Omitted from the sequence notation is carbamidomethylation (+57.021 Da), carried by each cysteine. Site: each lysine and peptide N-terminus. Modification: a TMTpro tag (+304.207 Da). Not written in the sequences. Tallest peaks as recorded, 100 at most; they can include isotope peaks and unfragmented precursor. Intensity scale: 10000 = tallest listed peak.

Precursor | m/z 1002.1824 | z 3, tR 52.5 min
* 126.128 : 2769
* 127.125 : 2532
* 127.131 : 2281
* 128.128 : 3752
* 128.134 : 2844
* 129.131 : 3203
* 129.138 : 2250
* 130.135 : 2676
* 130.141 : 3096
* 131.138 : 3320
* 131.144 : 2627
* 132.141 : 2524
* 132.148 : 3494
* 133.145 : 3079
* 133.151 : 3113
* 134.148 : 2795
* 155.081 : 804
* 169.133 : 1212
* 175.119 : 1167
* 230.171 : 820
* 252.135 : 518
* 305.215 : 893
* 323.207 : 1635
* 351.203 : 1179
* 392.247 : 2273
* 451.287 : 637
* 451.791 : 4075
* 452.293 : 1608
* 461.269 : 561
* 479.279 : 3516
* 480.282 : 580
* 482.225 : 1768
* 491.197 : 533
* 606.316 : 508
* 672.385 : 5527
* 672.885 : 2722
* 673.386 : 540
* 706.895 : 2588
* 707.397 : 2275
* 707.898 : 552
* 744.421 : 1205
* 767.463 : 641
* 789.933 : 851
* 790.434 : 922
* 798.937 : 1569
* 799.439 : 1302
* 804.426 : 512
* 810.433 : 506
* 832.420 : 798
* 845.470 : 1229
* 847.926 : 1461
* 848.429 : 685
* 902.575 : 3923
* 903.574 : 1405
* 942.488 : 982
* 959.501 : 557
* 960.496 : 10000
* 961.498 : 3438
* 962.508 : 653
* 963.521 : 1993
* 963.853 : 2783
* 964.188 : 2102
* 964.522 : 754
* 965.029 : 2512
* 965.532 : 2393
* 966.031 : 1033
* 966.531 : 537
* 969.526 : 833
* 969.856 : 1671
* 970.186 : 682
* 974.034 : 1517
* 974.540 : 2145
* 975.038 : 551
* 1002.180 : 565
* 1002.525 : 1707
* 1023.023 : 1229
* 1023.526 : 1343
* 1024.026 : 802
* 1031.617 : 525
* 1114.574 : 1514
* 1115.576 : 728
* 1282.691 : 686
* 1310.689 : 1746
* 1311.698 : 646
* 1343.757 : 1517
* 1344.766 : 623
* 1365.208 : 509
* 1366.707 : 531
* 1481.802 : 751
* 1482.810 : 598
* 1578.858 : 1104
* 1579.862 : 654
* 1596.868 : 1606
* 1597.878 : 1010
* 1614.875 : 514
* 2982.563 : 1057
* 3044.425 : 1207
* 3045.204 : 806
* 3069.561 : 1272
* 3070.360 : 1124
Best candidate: SSPPATDPGPVPSS[Phospho]PSQEPPTKR (confidence 0.98)
Mods: phosphorylation on S14
Chemical formula: C115[13C]14H209N30[15N]4O45P
Matched intensity: 79%
Bond coverage: 11 of 22
From protein: UBX domain-containing protein 1 (Ubxn1, Q922Y1)
Protein positions: 187-209
Species: Mus musculus
Order not fixed by the main ion series: P3-A5, P8-G9, P10-V11, P12-S14, P15-Q17, P19-K22
Peak labels: y1 175.12 | y5 902.58 | y5++ 451.79 | y6 1031.62 | y9 1343.76 | y9++ 672.39 | y12++ 847.93 | y16++ 1023.02 | b1 392.25 | b2 479.28 | b5 744.42 | b6 845.47 | b7 960.50 | b9 1114.57 | b11 1310.69 | y10-H3PO4++ 706.90 | y12-H3PO4 1596.87 | y12-H3PO4++ 798.94 | y16-H3PO4++ 974.03 | b2-H2O 461.27 | b7-H2O 942.49 | a2 451.29 | a11 1282.69 | parent-H3PO4+++ 969.53 | parent+++ 1002.18 | internal PG 155.08 | internal PGP 252.14 | internal PGPV 351.20 | internal PPATD 482.23 | cleaved tag 305.22 | tag reporter 126.13 | tag reporter 127.13 | tag reporter 127.13 | tag reporter 128.13 | tag reporter 128.13 | tag reporter 129.13 | tag reporter 129.14 | tag reporter 130.14 | tag reporter 130.14 | tag reporter 131.14 | tag reporter 131.14 | tag reporter 132.14 | tag reporter 132.15 | tag reporter 133.15 | tag reporter 133.15 | tag reporter 134.15 | y5++ iso1 452.29 | b2 iso1 480.28 | y9++ iso1 672.89 | y9++ iso2 673.39 | y10-H3PO4++ iso1 707.40 | y10-H3PO4++ iso2 707.90 | y12-H3PO4++ iso1 799.44 | y12++ iso1 848.43 | y5 iso1 903.57 | b7 iso1 961.50 | b7 iso2 962.51 | parent-H3PO4+++ iso1 969.86 | parent-H3PO4+++ iso2 970.19 | y16-H3PO4++ iso1 974.54 | y16-H3PO4++ iso2 975.04 | y16++ iso1 1023.53 | y16++ iso2 1024.03 | b9 iso1 1115.58 | b11 iso1 1311.70 | y9 iso1 1344.77 | y12-H3PO4 iso1 1597.88

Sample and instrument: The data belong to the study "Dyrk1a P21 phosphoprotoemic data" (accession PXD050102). Sample species: Mus musculus. Sample details: material: whole brain; time: postnatal day 21; extract: phosphopeptide immunoaffinity enrichment. enzyme=trypsin. The spectra come from Orbitrap Fusion, and fragmentation was by HCD.